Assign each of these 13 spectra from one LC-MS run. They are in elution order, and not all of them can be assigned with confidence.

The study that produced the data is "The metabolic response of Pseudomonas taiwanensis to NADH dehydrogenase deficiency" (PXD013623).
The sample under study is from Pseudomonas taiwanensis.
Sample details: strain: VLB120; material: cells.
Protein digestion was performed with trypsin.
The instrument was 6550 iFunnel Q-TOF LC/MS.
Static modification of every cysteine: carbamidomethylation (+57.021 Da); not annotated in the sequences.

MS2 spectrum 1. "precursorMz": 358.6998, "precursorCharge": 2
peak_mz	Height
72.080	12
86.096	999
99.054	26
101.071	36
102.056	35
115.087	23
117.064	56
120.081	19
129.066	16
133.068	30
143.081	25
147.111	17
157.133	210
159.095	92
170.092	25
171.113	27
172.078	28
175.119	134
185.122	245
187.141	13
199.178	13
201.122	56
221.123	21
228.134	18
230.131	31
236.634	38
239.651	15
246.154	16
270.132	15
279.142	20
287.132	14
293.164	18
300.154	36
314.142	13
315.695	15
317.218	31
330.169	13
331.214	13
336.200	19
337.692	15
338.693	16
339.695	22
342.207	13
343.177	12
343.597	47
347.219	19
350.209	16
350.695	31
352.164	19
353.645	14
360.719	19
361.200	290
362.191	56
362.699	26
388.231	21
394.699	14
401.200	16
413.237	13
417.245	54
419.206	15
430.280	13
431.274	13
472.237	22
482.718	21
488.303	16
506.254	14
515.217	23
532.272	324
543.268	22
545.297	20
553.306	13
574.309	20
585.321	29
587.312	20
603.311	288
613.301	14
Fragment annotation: no ion series assigned
Proposed peptide: no reliable match

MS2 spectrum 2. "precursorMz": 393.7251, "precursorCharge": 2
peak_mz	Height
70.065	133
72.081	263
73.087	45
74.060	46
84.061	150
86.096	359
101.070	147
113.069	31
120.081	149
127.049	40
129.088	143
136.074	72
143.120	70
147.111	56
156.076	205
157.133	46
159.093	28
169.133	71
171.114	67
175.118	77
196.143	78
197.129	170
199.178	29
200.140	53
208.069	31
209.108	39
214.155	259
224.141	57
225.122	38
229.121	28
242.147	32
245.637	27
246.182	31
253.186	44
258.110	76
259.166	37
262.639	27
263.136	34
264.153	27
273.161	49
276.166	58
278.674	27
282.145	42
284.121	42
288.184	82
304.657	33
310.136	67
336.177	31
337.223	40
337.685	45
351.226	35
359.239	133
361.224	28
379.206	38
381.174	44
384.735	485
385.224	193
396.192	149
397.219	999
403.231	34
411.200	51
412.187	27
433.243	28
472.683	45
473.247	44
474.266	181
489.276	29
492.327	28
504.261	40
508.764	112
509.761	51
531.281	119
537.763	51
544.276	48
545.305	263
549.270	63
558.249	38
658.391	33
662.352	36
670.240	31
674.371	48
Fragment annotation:
86.096,immonium L/I
545.305,y5
214.155,a2
474.266,y4
101.070,a1
359.239,y3
175.118,y1
258.110,ADA internal
224.141,b2-18
273.161,y5^2
225.122,b2-17
658.391,y6
242.147,b2
229.121,y4-17^2
264.153,y5-18^2
Proposed peptide: QIADAIR - about even, 60%

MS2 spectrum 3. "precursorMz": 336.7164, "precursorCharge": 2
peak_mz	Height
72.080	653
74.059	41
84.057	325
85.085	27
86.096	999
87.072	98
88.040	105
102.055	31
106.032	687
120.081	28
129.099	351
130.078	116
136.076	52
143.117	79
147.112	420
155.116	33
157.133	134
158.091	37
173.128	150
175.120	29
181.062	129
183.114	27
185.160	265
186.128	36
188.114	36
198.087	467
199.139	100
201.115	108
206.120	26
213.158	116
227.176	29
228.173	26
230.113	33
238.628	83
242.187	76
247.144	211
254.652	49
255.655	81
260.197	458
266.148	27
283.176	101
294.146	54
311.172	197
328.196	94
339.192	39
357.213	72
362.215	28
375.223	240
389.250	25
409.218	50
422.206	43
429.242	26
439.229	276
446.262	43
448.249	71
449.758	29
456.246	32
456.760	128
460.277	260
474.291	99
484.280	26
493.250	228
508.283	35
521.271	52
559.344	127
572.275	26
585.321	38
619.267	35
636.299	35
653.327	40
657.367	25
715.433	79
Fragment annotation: no ion series assigned
Proposed peptide: no confident match

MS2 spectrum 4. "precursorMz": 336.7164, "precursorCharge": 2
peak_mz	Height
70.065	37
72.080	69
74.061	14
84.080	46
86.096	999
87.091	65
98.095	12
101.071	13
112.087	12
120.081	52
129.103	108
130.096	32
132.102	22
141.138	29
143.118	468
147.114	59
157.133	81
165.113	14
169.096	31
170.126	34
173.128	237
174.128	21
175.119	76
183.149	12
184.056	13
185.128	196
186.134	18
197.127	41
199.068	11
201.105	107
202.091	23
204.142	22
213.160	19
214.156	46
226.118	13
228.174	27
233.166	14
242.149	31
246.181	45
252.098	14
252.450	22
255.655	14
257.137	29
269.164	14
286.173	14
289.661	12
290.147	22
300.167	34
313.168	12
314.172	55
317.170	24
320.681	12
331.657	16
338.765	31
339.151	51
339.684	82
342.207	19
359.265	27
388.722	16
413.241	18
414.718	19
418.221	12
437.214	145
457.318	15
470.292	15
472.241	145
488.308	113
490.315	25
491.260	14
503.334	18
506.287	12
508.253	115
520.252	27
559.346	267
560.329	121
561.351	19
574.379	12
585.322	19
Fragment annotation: no ion series assigned
Proposed peptide: none found

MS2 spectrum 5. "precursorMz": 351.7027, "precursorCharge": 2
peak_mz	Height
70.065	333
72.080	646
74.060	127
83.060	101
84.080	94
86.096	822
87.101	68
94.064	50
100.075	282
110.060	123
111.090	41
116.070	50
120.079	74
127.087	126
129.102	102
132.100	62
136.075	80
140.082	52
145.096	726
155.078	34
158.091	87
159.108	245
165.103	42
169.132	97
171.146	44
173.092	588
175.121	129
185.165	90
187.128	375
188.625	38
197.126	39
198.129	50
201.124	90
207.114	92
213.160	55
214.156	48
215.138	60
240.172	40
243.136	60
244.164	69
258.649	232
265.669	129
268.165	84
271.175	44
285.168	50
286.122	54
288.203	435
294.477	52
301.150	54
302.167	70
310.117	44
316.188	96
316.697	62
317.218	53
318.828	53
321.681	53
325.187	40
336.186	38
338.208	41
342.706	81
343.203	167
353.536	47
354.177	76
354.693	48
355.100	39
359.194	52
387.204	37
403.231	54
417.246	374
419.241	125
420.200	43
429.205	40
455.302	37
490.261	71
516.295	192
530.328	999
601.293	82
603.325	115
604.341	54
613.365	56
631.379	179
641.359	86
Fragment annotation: no ion series assigned
Proposed peptide: unassigned

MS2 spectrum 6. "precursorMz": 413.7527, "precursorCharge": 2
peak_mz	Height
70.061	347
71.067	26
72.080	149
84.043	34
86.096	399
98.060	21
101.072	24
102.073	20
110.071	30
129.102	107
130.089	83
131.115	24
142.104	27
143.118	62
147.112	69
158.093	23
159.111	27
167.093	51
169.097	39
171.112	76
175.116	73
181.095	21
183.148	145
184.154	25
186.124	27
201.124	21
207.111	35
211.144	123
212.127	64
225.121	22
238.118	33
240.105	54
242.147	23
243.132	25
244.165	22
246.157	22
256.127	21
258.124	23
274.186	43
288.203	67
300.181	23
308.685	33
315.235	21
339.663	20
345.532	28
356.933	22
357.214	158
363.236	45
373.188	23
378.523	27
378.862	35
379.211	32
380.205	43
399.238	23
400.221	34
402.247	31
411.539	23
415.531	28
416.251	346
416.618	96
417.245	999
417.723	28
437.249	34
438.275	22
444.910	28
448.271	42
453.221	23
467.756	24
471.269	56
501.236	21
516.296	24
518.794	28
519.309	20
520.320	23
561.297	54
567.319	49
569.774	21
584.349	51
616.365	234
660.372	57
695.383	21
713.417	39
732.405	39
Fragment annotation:
86.096,immonium L/I
616.365,y6
357.214,y7^2
183.148,a2
211.144,b2
129.102,y1-18
147.112,y1
448.271,y4
713.417,y7
238.118,PAS-18 internal
308.685,y6^2
256.127,PAS internal
519.309,y5
Proposed peptide: LPPASLTK - more likely than not, 70%

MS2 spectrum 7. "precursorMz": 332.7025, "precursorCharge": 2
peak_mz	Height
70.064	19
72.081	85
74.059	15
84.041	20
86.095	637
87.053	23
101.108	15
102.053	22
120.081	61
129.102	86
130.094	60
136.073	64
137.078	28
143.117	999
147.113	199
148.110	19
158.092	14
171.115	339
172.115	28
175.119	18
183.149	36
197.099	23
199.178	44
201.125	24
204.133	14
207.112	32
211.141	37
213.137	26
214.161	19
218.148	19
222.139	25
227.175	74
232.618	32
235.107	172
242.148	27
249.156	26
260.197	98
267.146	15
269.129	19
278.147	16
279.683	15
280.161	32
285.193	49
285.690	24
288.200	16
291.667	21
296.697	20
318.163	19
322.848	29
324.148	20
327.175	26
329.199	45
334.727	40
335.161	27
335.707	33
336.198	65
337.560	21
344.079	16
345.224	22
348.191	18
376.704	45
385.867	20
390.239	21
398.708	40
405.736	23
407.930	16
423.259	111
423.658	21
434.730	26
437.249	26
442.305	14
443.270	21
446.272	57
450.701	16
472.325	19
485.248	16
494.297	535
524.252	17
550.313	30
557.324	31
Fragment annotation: no ion series assigned
Proposed peptide: no confident match

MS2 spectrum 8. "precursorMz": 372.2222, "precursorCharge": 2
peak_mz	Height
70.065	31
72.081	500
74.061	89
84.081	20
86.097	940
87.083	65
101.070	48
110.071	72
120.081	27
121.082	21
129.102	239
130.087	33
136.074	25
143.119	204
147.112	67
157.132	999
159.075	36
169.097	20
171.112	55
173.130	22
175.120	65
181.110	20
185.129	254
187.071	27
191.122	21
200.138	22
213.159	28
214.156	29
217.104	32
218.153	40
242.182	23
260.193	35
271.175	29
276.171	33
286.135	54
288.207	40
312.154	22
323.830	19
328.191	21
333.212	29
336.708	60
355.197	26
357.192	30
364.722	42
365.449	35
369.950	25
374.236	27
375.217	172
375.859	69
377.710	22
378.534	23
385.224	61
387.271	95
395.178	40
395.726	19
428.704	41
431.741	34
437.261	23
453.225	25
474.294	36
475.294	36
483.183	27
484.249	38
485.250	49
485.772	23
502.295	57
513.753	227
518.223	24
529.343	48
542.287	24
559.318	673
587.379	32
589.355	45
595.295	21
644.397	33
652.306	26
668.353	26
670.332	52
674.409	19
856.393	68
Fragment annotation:
157.132,a2
86.097,immonium L/I
559.318,y5
72.081,immonium V
185.129,b2
143.119,IG-28 internal
387.271,y3
175.120,y1
336.708,y6^2
502.295,y4
171.112,IG internal
288.207,y2
214.156,a3
271.175,y2-17
213.159,VL internal
542.287,y5-17
328.191,y6-17^2
Proposed peptide: AIGDVLR - highly likely, 90%

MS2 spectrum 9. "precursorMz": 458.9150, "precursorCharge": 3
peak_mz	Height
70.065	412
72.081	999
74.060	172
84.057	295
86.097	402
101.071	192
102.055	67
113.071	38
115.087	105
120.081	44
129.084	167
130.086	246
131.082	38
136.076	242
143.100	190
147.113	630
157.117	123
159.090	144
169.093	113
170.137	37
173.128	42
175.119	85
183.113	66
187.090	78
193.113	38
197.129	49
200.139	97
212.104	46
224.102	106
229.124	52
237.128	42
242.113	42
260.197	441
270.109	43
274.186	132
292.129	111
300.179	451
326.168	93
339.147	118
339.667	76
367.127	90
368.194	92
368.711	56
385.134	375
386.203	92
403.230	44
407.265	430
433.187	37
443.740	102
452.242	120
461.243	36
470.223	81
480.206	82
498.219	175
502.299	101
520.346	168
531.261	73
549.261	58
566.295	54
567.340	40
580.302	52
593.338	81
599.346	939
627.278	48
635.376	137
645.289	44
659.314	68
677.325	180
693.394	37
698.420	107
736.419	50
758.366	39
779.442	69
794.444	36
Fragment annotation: no ion series assigned
Proposed peptide: unidentified

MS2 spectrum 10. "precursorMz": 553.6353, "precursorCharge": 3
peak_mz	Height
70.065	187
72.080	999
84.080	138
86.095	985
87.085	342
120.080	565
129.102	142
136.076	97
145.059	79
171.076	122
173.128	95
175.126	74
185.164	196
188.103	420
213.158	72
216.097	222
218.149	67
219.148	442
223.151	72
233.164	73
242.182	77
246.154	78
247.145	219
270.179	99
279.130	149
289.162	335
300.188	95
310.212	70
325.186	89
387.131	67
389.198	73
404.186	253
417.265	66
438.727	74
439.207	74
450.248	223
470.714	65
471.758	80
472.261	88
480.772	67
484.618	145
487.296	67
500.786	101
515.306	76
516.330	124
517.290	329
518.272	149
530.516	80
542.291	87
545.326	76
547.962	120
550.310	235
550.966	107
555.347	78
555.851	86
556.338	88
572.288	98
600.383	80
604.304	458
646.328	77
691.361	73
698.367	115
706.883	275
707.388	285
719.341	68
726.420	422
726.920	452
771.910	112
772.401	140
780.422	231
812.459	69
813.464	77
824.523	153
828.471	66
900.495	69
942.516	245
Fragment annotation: no ion series assigned
Proposed peptide: no confident match

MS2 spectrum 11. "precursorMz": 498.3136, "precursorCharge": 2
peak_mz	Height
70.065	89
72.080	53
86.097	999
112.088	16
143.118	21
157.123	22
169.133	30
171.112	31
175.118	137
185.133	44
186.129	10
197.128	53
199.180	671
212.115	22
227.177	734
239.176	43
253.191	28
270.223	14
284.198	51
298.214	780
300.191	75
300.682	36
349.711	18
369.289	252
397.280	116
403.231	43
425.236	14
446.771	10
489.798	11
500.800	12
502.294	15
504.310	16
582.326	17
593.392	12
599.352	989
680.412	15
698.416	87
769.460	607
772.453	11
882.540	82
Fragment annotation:
86.097,immonium L/I
298.214,b3
227.177,b2
199.180,a2
769.460,y7
175.118,y1
70.065,immonium P
698.416,y6
882.540,y8
349.711,y6^2
112.088,immonium R-17
680.412,y6-18
489.798,parent-17^2
Proposed peptide: LLAEALPIR - less likely, 30%

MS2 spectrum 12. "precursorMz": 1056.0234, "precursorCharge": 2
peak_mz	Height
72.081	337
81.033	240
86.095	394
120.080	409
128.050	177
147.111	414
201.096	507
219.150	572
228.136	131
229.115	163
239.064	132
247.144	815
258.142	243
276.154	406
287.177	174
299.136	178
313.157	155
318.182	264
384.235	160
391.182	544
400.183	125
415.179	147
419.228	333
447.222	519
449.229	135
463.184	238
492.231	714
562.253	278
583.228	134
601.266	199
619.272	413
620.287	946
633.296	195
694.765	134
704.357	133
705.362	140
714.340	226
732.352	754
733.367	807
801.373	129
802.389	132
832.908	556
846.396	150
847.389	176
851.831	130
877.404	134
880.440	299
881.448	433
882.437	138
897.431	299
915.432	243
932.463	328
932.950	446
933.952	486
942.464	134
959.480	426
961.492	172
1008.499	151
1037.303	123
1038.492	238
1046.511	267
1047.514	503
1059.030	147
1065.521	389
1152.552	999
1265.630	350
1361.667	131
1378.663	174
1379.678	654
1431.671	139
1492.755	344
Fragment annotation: no ion series assigned
Proposed peptide: unidentified

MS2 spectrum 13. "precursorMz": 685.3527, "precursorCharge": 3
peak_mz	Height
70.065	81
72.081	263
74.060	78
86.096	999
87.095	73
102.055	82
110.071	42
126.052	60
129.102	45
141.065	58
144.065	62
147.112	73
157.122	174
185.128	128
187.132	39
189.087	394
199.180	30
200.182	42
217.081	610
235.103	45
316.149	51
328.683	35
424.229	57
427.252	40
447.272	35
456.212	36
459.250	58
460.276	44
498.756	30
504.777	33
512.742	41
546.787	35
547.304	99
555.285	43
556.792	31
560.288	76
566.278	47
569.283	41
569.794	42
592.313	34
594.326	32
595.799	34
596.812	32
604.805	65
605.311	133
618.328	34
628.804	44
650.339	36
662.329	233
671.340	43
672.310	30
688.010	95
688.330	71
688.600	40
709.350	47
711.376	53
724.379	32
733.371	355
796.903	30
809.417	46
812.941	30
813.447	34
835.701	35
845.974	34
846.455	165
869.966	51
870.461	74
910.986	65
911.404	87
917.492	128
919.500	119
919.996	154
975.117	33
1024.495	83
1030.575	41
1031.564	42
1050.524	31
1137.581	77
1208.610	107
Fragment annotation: no ion series assigned
Proposed peptide: unidentified